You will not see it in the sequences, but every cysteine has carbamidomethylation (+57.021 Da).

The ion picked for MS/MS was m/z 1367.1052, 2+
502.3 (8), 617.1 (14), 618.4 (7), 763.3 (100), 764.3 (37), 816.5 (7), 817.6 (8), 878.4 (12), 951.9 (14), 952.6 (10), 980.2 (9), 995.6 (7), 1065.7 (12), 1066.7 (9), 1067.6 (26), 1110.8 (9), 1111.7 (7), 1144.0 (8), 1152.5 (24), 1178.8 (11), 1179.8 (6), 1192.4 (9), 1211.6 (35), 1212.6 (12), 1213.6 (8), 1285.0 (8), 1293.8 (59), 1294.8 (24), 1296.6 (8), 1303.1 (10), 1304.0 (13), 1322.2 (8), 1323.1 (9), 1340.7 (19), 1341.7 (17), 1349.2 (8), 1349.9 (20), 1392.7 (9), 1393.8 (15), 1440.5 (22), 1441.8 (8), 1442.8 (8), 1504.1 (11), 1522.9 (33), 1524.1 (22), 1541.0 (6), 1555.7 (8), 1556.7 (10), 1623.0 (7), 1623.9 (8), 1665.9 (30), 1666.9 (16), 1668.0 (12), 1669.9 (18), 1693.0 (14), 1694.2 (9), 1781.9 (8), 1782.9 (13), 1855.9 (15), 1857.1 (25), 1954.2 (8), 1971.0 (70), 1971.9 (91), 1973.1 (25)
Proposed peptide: unassigned
Measured neutral mass: 2732.196 Da

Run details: The sample was sourced from Mus musculus. EVs isolated from conditioned EV-depleted medium by sequential ultracentrifugation; 17 µg protein digested in solution, StageTip desalted; nano-RP LC (Ultimate 3000) coupled to LTQ Orbitrap Elite, LC-MS/MS. Sample details: strain: 4T1; material: extracellular vesicles; treatment: paclitaxel; time: 72 h; medium: EV-depleted medium with 5% FBS. Instrument of acquisition: LTQ Orbitrap Elite. Fragment tolerance: 0.5 m/z.